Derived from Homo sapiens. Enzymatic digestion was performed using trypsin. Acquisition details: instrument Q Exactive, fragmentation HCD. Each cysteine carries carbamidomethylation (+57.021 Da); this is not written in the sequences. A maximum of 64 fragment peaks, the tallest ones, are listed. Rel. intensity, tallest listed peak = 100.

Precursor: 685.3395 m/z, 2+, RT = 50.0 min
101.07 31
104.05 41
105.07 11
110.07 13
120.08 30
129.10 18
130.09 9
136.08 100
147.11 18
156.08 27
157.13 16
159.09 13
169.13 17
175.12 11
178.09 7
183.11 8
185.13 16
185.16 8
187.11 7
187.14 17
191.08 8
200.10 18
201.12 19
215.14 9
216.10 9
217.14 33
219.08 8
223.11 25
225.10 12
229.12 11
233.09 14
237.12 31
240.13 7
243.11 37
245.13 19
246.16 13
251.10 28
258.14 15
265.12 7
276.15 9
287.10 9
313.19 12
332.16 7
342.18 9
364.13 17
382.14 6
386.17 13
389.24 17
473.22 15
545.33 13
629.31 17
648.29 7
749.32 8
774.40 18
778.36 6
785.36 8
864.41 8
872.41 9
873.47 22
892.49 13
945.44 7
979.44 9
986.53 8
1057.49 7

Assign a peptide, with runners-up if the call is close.
LAQANGWGVMVSH (99%)

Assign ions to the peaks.
mz,ion
156.08,y1+
243.11,y2+
342.18,y3+
473.22,y4+
629.31,y6+
872.41,y8+
1057.49,y10+
185.13,b2+
313.19,b3+
225.10,y2-H2O+
157.13,a2+
101.07,immonium Q
104.05,immonium M
110.07,immonium H
159.09,immonium W

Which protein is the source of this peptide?
Alpha-enolase (ENO1, P06733), residues 359 to 371.

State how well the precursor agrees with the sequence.
Calculated m/z: 685.3377; error: +2.6 ppm.